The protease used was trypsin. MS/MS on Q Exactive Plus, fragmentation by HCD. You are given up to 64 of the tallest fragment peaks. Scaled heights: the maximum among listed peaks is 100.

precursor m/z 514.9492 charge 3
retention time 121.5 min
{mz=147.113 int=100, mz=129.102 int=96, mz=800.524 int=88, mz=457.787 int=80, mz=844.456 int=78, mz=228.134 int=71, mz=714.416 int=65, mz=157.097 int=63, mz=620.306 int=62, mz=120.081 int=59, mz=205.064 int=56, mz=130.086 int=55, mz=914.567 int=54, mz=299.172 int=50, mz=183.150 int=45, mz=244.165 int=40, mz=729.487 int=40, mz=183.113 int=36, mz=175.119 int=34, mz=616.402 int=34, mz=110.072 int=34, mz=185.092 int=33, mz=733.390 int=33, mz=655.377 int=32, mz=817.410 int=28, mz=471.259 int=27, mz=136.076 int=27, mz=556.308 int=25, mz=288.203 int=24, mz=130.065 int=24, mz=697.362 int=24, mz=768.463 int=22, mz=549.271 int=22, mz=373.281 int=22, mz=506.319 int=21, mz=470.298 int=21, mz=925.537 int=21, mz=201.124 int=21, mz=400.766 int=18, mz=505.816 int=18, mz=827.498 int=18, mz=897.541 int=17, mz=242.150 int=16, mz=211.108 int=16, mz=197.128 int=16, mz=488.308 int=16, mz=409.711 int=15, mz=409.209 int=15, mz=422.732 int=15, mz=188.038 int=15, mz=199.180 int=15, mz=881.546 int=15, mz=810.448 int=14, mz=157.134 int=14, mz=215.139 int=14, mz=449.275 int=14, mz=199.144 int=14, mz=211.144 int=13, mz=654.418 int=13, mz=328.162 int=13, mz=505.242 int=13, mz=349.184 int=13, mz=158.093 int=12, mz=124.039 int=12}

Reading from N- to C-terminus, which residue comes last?
K, lysine.

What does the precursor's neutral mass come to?
1541.826 Da, which is the difference m/z − 1.00728 multiplied by 3.

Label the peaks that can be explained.
y1 at 147.113; y2 at 244.165; y5 at 549.271; y6 at 620.306; y7 at 733.390; b3 at 242.150; b7 at 697.362; b8 at 810.448; y1-H2O at 129.102; y1-NH3 at 130.086; y6-CH4SO at 556.308

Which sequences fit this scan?
AGIQAQQLLASM[Oxidation]APK - 0.99
Probable second peptide in the scan: INALKDLLK, 2+, precursor 514.33. Ions: b2 at 228.134; b3 at 299.172; y3 at 373.281; y4 at 488.308; y5 at 616.402; b6 at 655.377; y6 at 729.487; b7 at 768.463; y7 at 800.524; b8 at 881.546; y8 at 914.567